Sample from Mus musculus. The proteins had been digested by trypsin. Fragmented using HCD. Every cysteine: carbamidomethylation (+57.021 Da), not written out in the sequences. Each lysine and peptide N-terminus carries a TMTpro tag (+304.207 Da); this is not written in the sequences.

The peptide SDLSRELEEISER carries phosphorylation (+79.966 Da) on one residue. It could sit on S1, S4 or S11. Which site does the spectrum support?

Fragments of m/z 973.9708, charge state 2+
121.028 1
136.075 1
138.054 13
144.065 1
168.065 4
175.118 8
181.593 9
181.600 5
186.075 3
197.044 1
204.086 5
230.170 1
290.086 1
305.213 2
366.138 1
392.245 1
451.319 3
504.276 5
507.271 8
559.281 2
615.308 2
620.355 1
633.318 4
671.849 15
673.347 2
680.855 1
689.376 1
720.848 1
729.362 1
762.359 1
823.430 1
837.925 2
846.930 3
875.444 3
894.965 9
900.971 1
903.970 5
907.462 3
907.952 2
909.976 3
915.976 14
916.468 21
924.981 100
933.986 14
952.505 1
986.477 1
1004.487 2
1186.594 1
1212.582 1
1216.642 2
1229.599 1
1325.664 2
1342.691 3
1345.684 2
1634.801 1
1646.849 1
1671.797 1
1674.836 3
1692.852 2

S4 bears the modification, and the peptide is SDLS[Phospho]RELEEISER. A modification at S4 accounts for b1 at 392.245, b2 at 507.271 and b3 at 620.355, whereas one at S1 does not. When tested against y4 at 504.276, y5 at 633.318 and y7 at 875.444, the placement at S4 holds and the placement at S11 does not.

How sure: 0.99
Ion assignments: [(175.118, "y1"), (305.213, "intact tag"), (392.245, "b1"), (504.276, "y4"), (507.271, "b2"), (615.308, "y5-H2O"), (620.355, "b3"), (633.318, "y5"), (671.849, "y11-H3PO4 2+"), (673.347, "b9-H3PO4 2+"), (689.376, "b4-H3PO4"), (729.362, "y12-H3PO4 2+"), (762.359, "y6"), (837.925, "b12-H3PO4 2+"), (875.444, "y7"), (924.981, "precursor-H3PO4 2+"), (986.477, "y8-H2O"), (1004.487, "y8"), (1216.642, "b8-H3PO4"), (1229.599, "y10-H3PO4"), (1342.691, "y11-H3PO4"), (1345.684, "b9-H3PO4"), (1674.836, "b12-H3PO4")]